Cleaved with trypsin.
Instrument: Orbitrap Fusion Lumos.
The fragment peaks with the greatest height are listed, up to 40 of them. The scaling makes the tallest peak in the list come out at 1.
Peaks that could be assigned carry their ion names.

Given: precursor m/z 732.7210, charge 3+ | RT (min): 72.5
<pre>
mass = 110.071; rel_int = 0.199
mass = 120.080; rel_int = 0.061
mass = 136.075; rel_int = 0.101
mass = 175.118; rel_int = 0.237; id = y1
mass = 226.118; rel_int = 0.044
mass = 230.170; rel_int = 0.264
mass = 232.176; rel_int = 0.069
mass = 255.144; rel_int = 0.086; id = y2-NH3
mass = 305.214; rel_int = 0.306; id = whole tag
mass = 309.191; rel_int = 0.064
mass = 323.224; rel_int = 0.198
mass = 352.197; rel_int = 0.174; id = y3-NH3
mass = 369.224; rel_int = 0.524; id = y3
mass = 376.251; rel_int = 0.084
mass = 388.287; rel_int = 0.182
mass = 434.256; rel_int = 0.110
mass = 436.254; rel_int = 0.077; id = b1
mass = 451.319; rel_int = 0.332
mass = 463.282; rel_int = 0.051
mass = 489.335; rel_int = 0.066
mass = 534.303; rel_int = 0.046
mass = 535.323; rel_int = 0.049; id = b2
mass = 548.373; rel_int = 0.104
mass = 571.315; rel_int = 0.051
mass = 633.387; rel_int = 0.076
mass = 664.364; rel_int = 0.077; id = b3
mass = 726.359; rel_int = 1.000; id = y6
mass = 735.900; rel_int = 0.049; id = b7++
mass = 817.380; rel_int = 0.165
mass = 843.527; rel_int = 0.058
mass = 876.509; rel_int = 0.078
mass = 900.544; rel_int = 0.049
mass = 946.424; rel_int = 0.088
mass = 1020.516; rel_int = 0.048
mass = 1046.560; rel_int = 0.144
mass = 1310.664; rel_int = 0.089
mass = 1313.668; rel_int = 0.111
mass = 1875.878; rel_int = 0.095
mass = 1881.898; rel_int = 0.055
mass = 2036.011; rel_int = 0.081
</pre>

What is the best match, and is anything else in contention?
[TMTpro]-MVEMQK[TMTpro]DPMEPPR
Estimated probability: 99%